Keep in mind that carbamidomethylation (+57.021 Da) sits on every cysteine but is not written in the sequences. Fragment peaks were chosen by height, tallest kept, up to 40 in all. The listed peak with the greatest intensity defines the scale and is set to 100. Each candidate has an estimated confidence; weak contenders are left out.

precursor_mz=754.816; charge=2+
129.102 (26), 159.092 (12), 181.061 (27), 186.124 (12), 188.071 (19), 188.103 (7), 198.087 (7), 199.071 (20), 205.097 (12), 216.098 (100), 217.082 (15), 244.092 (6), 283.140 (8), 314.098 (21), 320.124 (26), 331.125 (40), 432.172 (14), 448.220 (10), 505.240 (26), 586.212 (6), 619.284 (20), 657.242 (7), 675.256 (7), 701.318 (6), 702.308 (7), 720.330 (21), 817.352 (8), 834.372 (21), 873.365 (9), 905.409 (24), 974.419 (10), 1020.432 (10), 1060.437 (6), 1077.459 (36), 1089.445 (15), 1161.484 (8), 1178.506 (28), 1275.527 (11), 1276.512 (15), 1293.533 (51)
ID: SQDTGDANTNGKDW
P(correct): 0.99
PTMs: none
Molecular formula: C60H89N19O27
Cleavages seen: 12 of 13
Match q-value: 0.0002
Protein match: Protein LYRIC (MTDH, Q86UE4)
Protein positions: 323-336
Protein's organism: Homo sapiens
Fragment annotation: {"205.10": "y1", "320.12": "y2", "448.22": "y3", "505.24": "y4", "619.28": "y5", "720.33": "y6", "834.37": "y7", "905.41": "y8", "1020.43": "y9", "1077.46": "y10", "1178.51": "y11", "1293.53": "y12", "216.10": "b2", "331.13": "b3", "432.17": "b4", "675.26": "b7", "817.35": "y7-NH3", "1060.44": "y10-NH3", "1161.48": "y11-NH3", "1275.53": "y12-H2O", "1276.51": "y12-NH3", "198.09": "b2-H2O", "199.07": "b2-NH3", "314.10": "b3-NH3", "586.21": "b6-H2O", "657.24": "b7-H2O", "188.10": "a2", "186.12": "int(GK)", "217.08": "int(DT)", "244.09": "int(QD)", "159.09": "immonium W"}

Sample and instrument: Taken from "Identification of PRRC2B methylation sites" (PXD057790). Sample species: Homo sapiens. Conditions of this sample: strain: HEK 293T; extract: chymotrypsin digest. For digestion, chymotrypsin was used. The measurements used Q Exactive as the mass spectrometer and HCD for fragmentation.